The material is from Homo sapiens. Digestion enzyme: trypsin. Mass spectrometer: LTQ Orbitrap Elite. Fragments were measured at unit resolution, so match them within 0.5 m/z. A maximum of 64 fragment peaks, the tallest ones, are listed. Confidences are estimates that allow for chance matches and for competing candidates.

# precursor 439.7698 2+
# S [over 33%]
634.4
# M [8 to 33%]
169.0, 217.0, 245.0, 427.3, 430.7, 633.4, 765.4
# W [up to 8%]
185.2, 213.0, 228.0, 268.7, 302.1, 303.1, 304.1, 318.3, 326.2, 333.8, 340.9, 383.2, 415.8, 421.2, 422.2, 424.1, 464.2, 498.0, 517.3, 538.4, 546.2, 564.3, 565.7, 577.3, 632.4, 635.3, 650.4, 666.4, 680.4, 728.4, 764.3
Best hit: LMGLEALK[+4.0251]
Match confidence: 99%
PTMs: a SILAC label on K8; Monoisotopic mass: 877.5245 Da; Mass error: +0.6 ppm; Share of listed intensity explained: 66%; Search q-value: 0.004; Protein match: T-complex protein 1 subunit epsilon (CCT5, P48643); Protein's organism: Homo sapiens; Precursor neutral mass: 877.525 Da; Residues the ladder does not order: E5-L7
Labelled peaks:
y4	464.2
y5	577.3
y6	634.4
y7	765.4
y7++	383.2
b2	245.0
b7	728.4
a2	217.0
precursor-H2O++	430.7
y6 13C	635.3